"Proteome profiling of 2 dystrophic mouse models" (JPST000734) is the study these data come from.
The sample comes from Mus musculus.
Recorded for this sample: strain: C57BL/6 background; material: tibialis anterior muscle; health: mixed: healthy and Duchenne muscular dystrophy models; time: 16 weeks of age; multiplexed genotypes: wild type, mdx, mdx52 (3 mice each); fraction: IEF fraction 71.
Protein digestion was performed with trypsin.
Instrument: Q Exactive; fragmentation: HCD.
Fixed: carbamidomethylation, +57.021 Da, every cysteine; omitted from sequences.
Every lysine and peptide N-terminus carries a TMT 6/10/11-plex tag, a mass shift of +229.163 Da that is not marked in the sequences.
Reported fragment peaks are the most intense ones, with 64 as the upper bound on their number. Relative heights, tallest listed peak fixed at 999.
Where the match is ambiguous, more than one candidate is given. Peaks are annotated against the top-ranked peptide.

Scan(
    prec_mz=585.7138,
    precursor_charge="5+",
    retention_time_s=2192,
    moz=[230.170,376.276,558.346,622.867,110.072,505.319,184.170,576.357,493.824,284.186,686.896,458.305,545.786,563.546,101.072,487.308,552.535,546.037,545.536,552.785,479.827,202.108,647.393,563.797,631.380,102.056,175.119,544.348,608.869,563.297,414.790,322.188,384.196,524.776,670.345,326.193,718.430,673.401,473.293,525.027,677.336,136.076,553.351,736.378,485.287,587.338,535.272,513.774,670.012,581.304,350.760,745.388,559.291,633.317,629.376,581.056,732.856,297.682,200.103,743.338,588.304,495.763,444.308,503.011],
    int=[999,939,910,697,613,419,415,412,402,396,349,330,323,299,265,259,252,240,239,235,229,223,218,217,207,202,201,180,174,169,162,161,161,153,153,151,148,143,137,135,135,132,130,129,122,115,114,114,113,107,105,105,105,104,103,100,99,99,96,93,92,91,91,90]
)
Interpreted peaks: nothing assigned
Putative peptide: no confident match